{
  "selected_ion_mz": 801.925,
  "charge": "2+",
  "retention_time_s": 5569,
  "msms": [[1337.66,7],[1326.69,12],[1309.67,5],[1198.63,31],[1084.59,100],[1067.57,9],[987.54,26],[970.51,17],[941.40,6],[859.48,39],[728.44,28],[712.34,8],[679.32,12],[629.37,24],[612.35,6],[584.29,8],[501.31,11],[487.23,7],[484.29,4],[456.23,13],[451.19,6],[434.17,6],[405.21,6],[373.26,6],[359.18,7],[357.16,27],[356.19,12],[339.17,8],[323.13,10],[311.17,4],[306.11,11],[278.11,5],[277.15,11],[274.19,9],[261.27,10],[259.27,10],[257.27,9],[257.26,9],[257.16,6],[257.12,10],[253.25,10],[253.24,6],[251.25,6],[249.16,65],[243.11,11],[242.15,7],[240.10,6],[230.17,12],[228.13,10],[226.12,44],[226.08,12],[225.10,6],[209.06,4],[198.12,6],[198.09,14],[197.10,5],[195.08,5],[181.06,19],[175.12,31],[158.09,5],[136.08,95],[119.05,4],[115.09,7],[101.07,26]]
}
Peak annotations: 101.07 (imm. Q), 136.08 (imm. Y), 158.09 (y1-NH3), 175.12 (y1), 198.12 (internal-PQ-CO), 226.12 (internal-PQ), 228.13 (internal-VQ), 242.15 (internal-IQ), 243.11 (internal-QN), 249.16 (a2), 257.12 (internal-QQ), 257.16 (y2-NH3), 274.19 (y2), 277.15 (b2), 356.19 (internal-IQN), 357.16 (internal-PQM), 359.18 (internal-QMV), 373.26 (y3), 405.21 (b3), 456.23 (internal-PQMV), 484.29 (y4-NH3), 487.23 (internal-QMVQ), 501.31 (y4), 584.29 (internal-PQMVQ), 612.35 (y5-NH3), 629.37 (y5), 712.34 (internal-PQMVQQ), 728.44 (y6), 859.48 (y7), 970.51 (y8-NH3), 987.54 (y8), 1067.57 (y9-NH3), 1084.59 (y9), 1198.63 (y10), 1309.67 (y11-NH3), 1326.69 (y11)
Top candidate: YIQNPQMVQQVVR (0.99)
Modifications: none; Chemical formula: C70H115N21O20S; Monoisotopic mass: 1601.8348 Da; From protein: Uncharacterized protein (MGAL_10B016697, A0A8B6FPE6); Protein positions: 185-197; Residues whose order the peaks leave open: Y1-I2

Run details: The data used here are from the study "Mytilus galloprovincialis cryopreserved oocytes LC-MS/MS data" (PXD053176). This one is from Mytilus galloprovincialis. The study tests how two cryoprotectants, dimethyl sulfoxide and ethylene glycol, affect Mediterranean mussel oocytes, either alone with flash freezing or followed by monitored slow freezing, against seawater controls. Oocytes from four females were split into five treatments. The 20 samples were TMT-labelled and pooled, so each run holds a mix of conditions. Experimental condition: material: oocytes; multiplexed conditions: seawater control, DMSO 1.5 M, ethylene glycol 1.5 M, each cryoprotectant with flash freezing or monitored slow freezing; fraction: 3. Enzymatic digestion was performed using trypsin. Spectra from LTQ Orbitrap Elite.